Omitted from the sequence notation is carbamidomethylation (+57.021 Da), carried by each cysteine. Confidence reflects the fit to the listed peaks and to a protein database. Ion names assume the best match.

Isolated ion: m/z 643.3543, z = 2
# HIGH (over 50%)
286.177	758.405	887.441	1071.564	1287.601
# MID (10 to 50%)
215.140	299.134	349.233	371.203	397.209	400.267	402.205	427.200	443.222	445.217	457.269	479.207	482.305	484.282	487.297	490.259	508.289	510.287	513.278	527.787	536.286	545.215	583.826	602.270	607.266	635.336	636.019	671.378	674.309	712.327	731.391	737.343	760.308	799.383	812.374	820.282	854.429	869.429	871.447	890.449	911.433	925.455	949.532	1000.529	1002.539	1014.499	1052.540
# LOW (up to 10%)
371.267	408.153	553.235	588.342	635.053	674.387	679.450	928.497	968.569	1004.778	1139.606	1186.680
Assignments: 671.378 y6; 758.405 y7 +S; 887.441 y8 +E; 1000.529 y9 +L; 1071.564 y10 +A; 536.286 y10^2; 215.140 b2 +TL; 286.177 b3 +A; 1139.606 b11; 869.429 y8-H2O; 583.826 y11-H2O^2; 510.287 b5-H2O
Peptide candidates:
#1 TLALESPQEAVK - 99%
Calculated mass: 1284.6925 Da; Bonds covered: 6 of 11; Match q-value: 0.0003; Source protein: DNA mismatch repair protein MutS (mutS, A5FJ63); Protein positions: 383-394; Residues whose order the peaks leave open: T1-L2, P7-V11

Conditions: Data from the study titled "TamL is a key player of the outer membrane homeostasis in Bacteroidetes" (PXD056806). The sample derives from Flavobacterium johnsoniae. The enzyme used for digestion was trypsin. Which instrument? timsTOF Pro.